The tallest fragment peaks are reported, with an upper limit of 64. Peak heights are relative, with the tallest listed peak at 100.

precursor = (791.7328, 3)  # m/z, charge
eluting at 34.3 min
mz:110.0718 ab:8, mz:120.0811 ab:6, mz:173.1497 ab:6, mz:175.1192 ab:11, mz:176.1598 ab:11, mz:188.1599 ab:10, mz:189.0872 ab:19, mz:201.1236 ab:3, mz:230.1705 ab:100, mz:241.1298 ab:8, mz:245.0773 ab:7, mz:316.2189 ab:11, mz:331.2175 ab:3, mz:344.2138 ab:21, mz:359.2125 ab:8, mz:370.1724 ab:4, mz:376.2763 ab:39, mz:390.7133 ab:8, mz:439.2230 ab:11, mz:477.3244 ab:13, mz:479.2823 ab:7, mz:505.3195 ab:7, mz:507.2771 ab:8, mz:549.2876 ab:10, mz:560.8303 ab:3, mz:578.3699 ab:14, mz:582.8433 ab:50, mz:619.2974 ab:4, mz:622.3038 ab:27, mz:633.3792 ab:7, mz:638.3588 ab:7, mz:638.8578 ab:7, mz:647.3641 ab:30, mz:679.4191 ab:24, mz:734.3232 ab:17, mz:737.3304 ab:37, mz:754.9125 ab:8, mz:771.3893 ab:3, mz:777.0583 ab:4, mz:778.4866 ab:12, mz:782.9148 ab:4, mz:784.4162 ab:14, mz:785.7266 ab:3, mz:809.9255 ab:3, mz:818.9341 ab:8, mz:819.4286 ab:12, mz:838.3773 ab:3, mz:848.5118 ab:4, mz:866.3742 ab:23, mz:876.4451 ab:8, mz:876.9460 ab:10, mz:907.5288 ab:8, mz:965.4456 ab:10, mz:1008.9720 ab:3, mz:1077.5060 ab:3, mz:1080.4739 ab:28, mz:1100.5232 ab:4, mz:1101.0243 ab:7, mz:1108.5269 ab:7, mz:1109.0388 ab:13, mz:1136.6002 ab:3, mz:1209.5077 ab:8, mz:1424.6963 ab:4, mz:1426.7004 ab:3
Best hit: [TMT6plex]-NYDDEVDETREVTTTK[TMT6plex] (prob. 99%)
Elemental formula: C94[13C]8H163N23[15N]2O39
Monoisotopic mass: 2372.1749 Da
Explained intensity: 69%
From protein: Titin (Ttn, A2ASS6)
Position in protein: 33012-33027
Peptide ends: one end was not made by the enzyme
Order not fixed by the main ion series: T9-R10
Peak labels:
  201.12 int. VT
  230.17 whole tag
  245.08 int. DE
  316.22 a(1)
  344.21 b(1)
  376.28 y(1)
  477.32 y(2)
  479.28 a(2)
  507.28 b(2)
  578.37 y(3)
  582.84 y(8)++
  622.30 b(3)
  638.36 y(9)-H2O++
  638.86 y(9)-NH3++
  647.36 y(9)++
  679.42 y(4)
  737.33 b(4)
  778.49 y(5)
  785.73 prec-H2O+++
  809.93 y(12)-H2O++
  818.93 y(12)++
  819.43 y(12)++ iso1
  838.38 a(5)
  866.37 b(5)
  876.45 y(13)++
  876.95 y(13)++ iso1
  907.53 y(6)
  965.45 b(6)
  1080.47 b(7)
  1209.51 b(8)

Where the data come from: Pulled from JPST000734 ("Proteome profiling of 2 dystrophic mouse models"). Species sampled: Mus musculus. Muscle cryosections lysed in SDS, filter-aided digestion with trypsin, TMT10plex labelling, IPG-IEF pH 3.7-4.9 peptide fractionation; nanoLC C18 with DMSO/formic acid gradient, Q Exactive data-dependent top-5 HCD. Conditions of this sample: strain: C57BL/6 background; material: tibialis anterior muscle; health: mixed: healthy and Duchenne muscular dystrophy models; multiplexed genotypes: wild type, mdx, mdx52 (3 mice each); fraction: IEF fraction 18. Cleavage enzyme: trypsin. Data were collected with HCD fragmentation on Q Exactive.